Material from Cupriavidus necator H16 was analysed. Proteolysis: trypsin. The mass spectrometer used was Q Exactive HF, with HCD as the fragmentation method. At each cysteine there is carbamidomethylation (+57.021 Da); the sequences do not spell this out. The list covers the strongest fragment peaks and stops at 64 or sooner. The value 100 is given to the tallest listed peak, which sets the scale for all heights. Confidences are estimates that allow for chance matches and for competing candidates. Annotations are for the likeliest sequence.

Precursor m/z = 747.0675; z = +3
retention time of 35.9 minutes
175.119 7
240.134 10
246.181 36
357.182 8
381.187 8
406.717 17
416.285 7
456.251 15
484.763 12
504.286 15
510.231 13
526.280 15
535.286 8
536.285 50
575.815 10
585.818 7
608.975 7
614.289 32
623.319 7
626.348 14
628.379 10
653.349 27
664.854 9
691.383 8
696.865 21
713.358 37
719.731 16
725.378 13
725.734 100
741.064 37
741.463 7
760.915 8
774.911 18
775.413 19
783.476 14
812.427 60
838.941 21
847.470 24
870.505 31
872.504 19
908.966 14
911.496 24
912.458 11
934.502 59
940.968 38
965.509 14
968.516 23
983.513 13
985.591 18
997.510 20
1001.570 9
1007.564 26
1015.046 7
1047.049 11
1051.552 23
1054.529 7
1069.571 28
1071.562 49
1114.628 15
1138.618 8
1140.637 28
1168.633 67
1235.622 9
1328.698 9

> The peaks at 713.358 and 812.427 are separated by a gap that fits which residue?
The difference is 99.069, which corresponds to valine (V), residue mass 99.068.

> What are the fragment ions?
246.181 -> y2; 357.182 -> b6++; 381.187 -> VHSG internal; 406.717 -> b7++; 416.285 -> y4; 456.251 -> b8++; 484.763 -> b9++; 504.286 -> y10-CH4SO++; 526.280 -> b10-H2O++; 535.286 -> b10++; 536.285 -> y10++; 575.815 -> b11-H2O++; 585.818 -> y11++; 614.289 -> b5; 653.349 -> b12++; 664.854 -> y13++; 691.383 -> y6; 696.865 -> b13++; 713.358 -> b6; 725.378 -> b14++; 725.734 -> prec-CH4SO+++; 741.064 -> prec-H2O+++; 774.911 -> b15++; 775.413 -> b15++ isotope; 783.476 -> y8-CH4SO; 812.427 -> b7; 838.941 -> b16++; 847.470 -> y8; 870.505 -> y9-CH4SO; 911.496 -> b8; 912.458 -> b17++; 934.502 -> y9; 940.968 -> b18++; 968.516 -> b9; 997.510 -> b19++; 1007.564 -> y10-CH4SO; 1047.049 -> b20++; 1051.552 -> b10-H2O; 1054.529 -> y10-NH3; 1069.571 -> b10; 1071.562 -> y10; 1140.637 -> a11; 1168.633 -> b11; 1328.698 -> y13

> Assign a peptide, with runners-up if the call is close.
1. RDQVDVVVGTVHSGVQM(ox)GIVK	secure, 99%

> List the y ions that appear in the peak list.
y2, y4, y6, y8, y9, y10, y11 and y13.

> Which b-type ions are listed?
b5, b6, b7, b8, b9, b10, b11, b12, b13, b14, b15, b16, b17, b18, b19 and b20.

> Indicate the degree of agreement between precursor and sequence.
Theory gives m/z 747.0670; the error is then +0.7 ppm.

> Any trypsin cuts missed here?
1 altogether: after R1.